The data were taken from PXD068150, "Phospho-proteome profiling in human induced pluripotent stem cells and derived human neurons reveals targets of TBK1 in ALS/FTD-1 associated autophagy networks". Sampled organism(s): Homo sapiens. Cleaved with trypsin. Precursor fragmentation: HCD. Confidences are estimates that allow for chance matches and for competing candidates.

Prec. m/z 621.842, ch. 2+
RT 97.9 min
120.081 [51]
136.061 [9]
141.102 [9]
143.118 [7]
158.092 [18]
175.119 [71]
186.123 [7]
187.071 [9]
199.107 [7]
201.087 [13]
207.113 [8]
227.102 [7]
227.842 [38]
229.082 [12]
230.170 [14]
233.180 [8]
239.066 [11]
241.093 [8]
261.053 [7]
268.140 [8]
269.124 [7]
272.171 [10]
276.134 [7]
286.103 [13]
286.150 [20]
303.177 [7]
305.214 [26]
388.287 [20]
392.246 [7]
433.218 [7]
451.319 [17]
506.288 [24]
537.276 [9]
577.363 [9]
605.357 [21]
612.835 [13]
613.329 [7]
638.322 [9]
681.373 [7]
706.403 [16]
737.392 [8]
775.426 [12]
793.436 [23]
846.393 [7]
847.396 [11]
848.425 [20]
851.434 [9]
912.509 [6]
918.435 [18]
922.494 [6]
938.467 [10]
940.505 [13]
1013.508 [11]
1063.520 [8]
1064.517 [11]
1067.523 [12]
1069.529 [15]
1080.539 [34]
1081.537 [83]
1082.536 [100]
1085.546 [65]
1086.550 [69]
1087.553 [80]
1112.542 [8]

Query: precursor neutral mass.
The expression (m/z − 1.00728) × 2 evaluates to 1241.669 Da.

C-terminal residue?
The residue is arginine (R).

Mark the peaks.
y1 (175.12); y2 (303.18); y4 (537.28); y5 (638.32); y6 (737.39); y7 (851.43); b1 (392.25); b2 (506.29); b3 (605.36); b4 (706.40); b5 (793.44); b6 (940.51); y1-NH3 (158.09); y2-NH3 (286.15); y3-NH3 (433.22); b5-H2O (775.43); b6-H2O (922.49); a3 (577.36); a6 (912.51); precursor-H2O++ (612.84); precursor-NH3++ (613.33); Imm-F (120.08); tag ion (305.21)

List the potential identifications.
[TMTpro]-SNVTSFQR - confident

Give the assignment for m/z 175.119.
m/z 175.119 is labelled y1, which refers to the last residue (R), charge 1+.